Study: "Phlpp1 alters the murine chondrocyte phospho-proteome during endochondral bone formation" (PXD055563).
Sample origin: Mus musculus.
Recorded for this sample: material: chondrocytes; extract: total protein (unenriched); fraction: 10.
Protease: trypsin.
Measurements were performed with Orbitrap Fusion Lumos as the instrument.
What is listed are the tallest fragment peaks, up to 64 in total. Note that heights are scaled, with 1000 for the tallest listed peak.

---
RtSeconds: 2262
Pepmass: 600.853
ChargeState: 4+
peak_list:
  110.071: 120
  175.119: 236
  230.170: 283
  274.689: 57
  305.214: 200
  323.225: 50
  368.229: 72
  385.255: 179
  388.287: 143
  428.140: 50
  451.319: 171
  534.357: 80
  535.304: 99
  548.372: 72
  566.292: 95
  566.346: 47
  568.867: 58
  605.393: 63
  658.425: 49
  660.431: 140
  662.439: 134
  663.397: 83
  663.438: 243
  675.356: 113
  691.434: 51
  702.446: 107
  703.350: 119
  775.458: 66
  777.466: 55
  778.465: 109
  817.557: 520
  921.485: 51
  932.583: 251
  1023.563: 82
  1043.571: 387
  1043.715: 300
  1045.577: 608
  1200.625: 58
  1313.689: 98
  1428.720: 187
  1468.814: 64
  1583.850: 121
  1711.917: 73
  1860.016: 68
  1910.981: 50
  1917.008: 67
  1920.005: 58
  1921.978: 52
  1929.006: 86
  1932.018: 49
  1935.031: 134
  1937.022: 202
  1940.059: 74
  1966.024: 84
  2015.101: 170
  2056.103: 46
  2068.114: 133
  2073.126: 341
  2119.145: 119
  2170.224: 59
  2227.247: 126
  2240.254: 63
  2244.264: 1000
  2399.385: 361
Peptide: TK(tmtpro)EEEK(tmtpro)DDK(tmtpro)PIR
Reliability: 0.99
Theoretical neutral mass: 2399.3842 Da
Share of listed intensity explained: 20%
From protein: 26S proteasome regulatory subunit 7 (Psmc2, P46471)
Protein's organism: Mus musculus
Observed mass: 2399.383 Da
Marked peaks: y1 = 175.12, y3 = 385.26, y4 = 817.56, y5 = 932.58, b2 = 534.36, b3 = 663.40, b5 = 921.49, b7 = 1468.81, b8 = 1583.85, y3-17 = 368.23, intact tag = 305.21